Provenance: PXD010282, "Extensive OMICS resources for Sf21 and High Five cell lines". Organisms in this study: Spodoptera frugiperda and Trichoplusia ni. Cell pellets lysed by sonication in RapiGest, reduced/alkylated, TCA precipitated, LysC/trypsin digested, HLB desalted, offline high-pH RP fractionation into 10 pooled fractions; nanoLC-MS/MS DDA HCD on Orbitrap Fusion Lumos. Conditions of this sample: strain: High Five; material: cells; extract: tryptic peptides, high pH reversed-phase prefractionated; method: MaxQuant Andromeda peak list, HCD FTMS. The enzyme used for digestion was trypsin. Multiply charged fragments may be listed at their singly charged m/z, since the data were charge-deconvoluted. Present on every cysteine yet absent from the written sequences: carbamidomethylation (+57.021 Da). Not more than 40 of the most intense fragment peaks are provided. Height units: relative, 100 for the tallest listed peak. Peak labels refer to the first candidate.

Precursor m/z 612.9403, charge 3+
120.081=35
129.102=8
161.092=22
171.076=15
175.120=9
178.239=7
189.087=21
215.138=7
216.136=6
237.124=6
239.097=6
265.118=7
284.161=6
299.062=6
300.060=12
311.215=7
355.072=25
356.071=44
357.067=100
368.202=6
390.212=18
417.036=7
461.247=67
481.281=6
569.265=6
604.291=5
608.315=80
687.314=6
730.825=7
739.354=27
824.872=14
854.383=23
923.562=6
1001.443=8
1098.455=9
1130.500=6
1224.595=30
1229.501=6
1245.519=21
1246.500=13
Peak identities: y5 at 608.315, y4 at 461.247, Imm-F at 120.081, y6 at 739.354, y7 at 854.383, a2 at 161.092, y10 at 1245.519, b2 at 189.087, y3 at 390.212, b2-H2O at 171.076, y14^2+ at 824.872, b10 at 1098.455, y1 at 175.120, y8 at 1001.443, y12^2+ at 730.825, internal SK at 216.136, y9 at 1130.500, y11^2+ at 687.314, b11 at 1229.501
Putative peptide: TSTSSKDEFDMFAQSR
Probability: 0.99
Not ruled out: none in contention
Modified residues: none | Formula: C76H117N21O30S | Mass error: -0.3 ppm | Explained intensity: 55% | Cleavages seen: 12 of 15 | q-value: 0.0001 | Neutral mass: 1835.799 Da | Residues the ladder does not order: T1-S2, T3-S4, Q14-S15